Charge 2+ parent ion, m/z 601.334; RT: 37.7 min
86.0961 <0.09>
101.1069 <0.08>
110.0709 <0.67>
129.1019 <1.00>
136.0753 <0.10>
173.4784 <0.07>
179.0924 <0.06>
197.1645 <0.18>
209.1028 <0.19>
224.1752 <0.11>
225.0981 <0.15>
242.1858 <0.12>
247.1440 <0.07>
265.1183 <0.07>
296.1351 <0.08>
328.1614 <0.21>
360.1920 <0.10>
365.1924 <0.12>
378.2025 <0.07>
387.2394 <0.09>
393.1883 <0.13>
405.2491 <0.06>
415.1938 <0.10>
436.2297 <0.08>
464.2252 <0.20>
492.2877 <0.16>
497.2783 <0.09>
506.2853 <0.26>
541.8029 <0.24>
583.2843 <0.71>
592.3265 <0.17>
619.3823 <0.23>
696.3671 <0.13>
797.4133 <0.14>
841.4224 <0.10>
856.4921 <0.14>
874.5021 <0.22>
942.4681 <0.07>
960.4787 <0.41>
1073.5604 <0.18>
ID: KLYTLPASHAT
Confidence: 99%
Modifications: none
Calculated monoisotopic mass: 1200.6503 Da
From protein: Tuberin (TSC2, P49815)
Taxon: Homo sapiens
Measured neutral mass: 1200.653 Da
Order taken from the database: P6-A7
Explained peaks: 583.2843 y6 | 110.0709 imm H | 960.4787 y9 | 506.2853 b9++ | 541.8029 b10++ | 619.3823 b5 | 874.5021 b8 | 328.1614 y3 | 464.2252 internal PASHA | 209.1028 internal HA | 1073.5604 y10 | 592.3265 p-H2O++ | 225.0981 internal SH | 856.4921 b8-H2O | 797.4133 y8 | 696.3671 y7 | 393.1883 internal PASH | 242.1858 b2 | 224.1752 b2-H2O | 415.1938 y4 | 136.0753 imm Y | 360.1920 internal LYT-H2O | 497.2783 b9-H2O++ | 387.2394 b3-H2O | 86.0961 imm L/I | 101.1069 a1 | 296.1351 internal ASH | 942.4681 y9-H2O | 265.1183 internal YT | 378.2025 internal LYT | 405.2491 b3

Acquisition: Material from Homo sapiens was analysed. Recorded for this sample: run type: fraction series; strain: SK-N-MC expressing HLA-A*02:01; material: cells; health: Ewing sarcoma; treatment: interferon gamma; dose: 100 IU/mL; time: 24 h; extract: HLA class I peptides (bb7.2 immunoprecipitation); fraction: 5. Digestion protocol: none (no protease). Fragmentation by HCD; spectra measured on Orbitrap Fusion.